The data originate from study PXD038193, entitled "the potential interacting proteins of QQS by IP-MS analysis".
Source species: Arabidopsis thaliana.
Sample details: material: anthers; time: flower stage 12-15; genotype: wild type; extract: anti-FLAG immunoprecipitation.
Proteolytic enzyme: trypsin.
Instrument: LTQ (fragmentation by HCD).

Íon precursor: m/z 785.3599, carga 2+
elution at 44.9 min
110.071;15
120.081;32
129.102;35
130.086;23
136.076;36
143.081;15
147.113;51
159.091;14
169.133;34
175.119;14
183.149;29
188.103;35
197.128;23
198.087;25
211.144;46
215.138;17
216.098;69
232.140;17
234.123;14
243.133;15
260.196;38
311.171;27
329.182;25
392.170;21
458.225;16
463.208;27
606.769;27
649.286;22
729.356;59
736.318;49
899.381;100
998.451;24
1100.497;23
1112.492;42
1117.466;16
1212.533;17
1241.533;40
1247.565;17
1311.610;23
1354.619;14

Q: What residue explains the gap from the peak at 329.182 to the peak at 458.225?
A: The gap is 129.043, which matches glutamate (E), residue mass 129.043.

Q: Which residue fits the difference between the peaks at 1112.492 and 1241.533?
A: The gap equals 129.041 and corresponds to glutamate (E), which has a residue mass of 129.043.

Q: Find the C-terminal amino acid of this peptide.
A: Arginine (R)

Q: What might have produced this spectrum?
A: NTLENVYSWAC(+57.02)GR (firm, 99%)

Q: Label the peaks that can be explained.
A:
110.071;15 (none)
120.081;32 (none)
129.102;35 (none)
130.086;23 (none)
136.076;36 (imm(Y))
143.081;15 (none)
147.113;51 (none)
159.091;14 (imm(W))
169.133;34 (none)
175.119;14 (y1)
183.149;29 (none)
188.103;35 (a2)
197.128;23 (internal TL-H2O)
198.087;25 (b2-H2O)
211.144;46 (none)
215.138;17 (internal TL)
216.098;69 (b2)
232.140;17 (y2)
234.123;14 (none)
243.133;15 (internal LE)
260.196;38 (none)
311.171;27 (b3-H2O)
329.182;25 (b3)
392.170;21 (y3)
458.225;16 (b4)
463.208;27 (y4)
606.769;27 (none)
649.286;22 (y5)
729.356;59 (none)
736.318;49 (y6)
899.381;100 (y7)
998.451;24 (y8)
1100.497;23 (none)
1112.492;42 (y9)
1117.466;16 (none)
1212.533;17 (none)
1241.533;40 (y10)
1247.565;17 (none)
1311.610;23 (none)
1354.619;14 (y11)

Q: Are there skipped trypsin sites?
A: Missed cleavages: none.